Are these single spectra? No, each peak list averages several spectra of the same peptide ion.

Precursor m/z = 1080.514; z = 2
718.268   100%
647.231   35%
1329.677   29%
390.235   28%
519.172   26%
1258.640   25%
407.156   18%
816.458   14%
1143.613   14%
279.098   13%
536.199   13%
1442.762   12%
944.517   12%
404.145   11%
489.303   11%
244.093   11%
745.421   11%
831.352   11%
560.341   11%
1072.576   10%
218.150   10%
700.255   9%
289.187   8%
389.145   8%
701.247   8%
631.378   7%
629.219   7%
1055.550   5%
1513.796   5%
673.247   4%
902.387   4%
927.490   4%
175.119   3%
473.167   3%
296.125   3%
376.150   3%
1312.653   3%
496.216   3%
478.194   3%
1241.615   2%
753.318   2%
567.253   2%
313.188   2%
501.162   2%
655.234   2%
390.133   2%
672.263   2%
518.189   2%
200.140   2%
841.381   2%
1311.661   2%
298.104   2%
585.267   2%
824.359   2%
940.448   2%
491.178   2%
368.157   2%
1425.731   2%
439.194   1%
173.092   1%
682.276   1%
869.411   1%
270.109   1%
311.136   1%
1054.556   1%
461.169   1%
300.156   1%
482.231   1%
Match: Q(-17.03)EYDQALADAQQANAAVTAAK
Posterior probability: 0.99
Modifications: cyclisation to pyroglutamate on Q1
Formula: C91H142N26O35
Calculated mass: 2159.0131 Da
Intensity explained: 90%
Bond coverage: 17 of 20
Protein: Multidrug efflux pump subunit AcrA (acrA, P0AE06)
Assignments:
b6 718.268
b5 647.231
y14 1329.677
y4 390.235
b4 519.172
y13 1258.640
int. YDQ 407.156
y9 816.458
y12 1143.613
int. YD 279.098
int. EYDQ 536.199
y15 1442.762
y10 944.517
b3 404.145
y5 489.303
int. DQ 244.093
y8 745.421
b7 831.352
y6 560.341
y11 1072.576
y2 218.150
b6-H2O 700.255
y3 289.187
b6-NH3 701.247
y7 631.378
b5-H2O 629.219
y11-NH3 1055.550
y16 1513.796
b8 902.387
y10-NH3 927.490
a3 376.150
y14-NH3 1312.653
int. YDQA 478.194
y13-NH3 1241.615
int. QAL 313.188
b4-H2O 501.162
y2-H2O 200.140
y14-H2O 1311.661
a4 491.178
y15-NH3 1425.731
int. TA 173.092
y11-H2O 1054.556
int. LAD 300.156

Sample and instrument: The sample under study is from Escherichia coli. Fragmentation by HCD.